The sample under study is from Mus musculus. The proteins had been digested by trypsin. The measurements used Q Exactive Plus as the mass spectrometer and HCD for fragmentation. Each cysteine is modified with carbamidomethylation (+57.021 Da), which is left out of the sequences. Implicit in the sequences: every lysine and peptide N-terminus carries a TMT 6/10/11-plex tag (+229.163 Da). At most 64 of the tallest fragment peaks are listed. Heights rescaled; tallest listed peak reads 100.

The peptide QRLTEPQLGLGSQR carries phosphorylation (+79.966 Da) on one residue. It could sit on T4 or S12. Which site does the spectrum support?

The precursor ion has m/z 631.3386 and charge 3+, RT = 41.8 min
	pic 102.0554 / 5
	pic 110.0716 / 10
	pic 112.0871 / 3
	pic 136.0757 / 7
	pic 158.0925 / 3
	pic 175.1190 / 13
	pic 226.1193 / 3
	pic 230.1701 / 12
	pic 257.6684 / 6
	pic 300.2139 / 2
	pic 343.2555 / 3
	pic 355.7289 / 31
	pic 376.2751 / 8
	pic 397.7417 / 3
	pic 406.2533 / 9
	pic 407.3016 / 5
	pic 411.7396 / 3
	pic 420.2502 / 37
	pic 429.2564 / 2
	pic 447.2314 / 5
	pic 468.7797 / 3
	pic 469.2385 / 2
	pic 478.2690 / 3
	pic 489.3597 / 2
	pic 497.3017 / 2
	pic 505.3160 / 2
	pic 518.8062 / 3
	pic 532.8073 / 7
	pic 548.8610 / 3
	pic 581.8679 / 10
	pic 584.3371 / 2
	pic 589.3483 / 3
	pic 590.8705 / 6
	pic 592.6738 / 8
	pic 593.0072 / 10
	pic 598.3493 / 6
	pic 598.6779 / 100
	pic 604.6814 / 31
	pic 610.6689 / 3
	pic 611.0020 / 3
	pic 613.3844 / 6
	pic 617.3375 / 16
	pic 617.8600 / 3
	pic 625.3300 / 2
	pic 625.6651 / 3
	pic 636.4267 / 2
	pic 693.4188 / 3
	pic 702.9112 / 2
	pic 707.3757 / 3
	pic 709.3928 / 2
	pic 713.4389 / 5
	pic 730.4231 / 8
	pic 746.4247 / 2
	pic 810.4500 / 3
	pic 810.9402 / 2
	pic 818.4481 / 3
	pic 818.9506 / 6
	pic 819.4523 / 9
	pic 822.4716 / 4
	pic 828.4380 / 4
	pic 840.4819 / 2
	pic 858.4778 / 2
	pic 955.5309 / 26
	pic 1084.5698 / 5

The evidence from y6 at 617.3375, y7 at 730.4231 and y9 at 955.5309 fits T4 and not S12. Answer: T4 (QRLT(ph)EPQLGLGSQR).

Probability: 99%
Ions assigned:
598.6779 parent-H3PO4^3
420.2502 b5-H3PO4^2
355.7289 b4-H3PO4^2
955.5309 y9
617.3375 y6
175.1190 y1
230.1701 intact tag
730.4231 y7
532.8073 b7-H3PO4^2
257.6684 b2^2
447.2314 y4
1084.5698 y10
102.0554 Imm-E
226.1193 int PQ
468.7797 b6-H3PO4^2
478.2690 y9^2
617.8600 b9-H3PO4^2
625.6651 parent-NH3^3
112.0871 Imm-R-NH3
589.3483 b8-H3PO4^2
158.0925 y1-NH3
810.4500 b13-H3PO4^2
858.4778 y8
625.3300 parent-H2O^3
469.2385 b5^2
746.4247 b12-H3PO4^2
497.3017 b2-NH3
702.9112 b11-H3PO4^2